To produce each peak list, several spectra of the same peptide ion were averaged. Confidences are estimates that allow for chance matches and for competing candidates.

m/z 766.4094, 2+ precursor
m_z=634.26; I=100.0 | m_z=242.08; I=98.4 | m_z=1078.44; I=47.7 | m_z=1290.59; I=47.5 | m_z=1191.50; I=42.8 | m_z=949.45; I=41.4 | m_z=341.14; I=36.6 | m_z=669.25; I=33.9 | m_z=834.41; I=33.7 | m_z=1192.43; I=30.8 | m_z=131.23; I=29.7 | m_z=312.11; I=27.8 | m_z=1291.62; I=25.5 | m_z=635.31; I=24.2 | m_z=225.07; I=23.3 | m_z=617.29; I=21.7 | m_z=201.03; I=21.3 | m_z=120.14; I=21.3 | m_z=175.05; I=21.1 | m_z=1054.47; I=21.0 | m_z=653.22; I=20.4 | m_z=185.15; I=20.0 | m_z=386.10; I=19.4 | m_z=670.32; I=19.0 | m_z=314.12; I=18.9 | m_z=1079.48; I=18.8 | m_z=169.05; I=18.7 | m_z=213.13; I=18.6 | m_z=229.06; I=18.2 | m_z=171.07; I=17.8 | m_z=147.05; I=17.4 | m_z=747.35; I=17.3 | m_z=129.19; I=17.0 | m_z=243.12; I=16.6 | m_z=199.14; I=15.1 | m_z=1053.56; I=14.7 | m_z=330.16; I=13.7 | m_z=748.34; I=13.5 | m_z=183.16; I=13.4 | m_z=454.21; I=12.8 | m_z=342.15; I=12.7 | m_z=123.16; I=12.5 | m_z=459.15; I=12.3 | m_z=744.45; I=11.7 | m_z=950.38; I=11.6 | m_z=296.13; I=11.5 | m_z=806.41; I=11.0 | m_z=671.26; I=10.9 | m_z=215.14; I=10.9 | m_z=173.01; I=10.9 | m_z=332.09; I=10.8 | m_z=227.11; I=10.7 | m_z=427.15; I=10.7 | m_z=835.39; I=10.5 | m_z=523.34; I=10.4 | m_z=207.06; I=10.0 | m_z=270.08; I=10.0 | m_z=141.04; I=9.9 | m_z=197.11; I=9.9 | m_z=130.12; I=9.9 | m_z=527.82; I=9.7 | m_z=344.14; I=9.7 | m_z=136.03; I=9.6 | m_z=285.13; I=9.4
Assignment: LQVLEDSIPSFQR [99%]
Elemental formula: C68H110N18O22
Theoretical neutral mass: 1530.8042 Da
Matched intensity: 52%
Identified fragments: 634.26: y(5), 242.08: b(2), 1078.44: y(9), 1290.59: y(11), 1191.50: y(10), 949.45: y(8), 341.14: b(3), 834.41: y(7), 1192.43: y(10) M+1, 1291.62: y(11) M+1, 635.31: y(5) M+1, 225.07: b(2)-NH3, 120.14: Imm-F, 175.05: y(1), 1054.47: a(10), 1079.48: y(9) M+1, 747.35: y(6), 454.21: b(4), 950.38: y(8) M+1, 835.39: y(7) M+1, 285.13: y(2)-H2O

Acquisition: This one is from Zea mays. How were the ions fragmented? By HCD. Expect fragment mass errors of up to 0.5 m/z.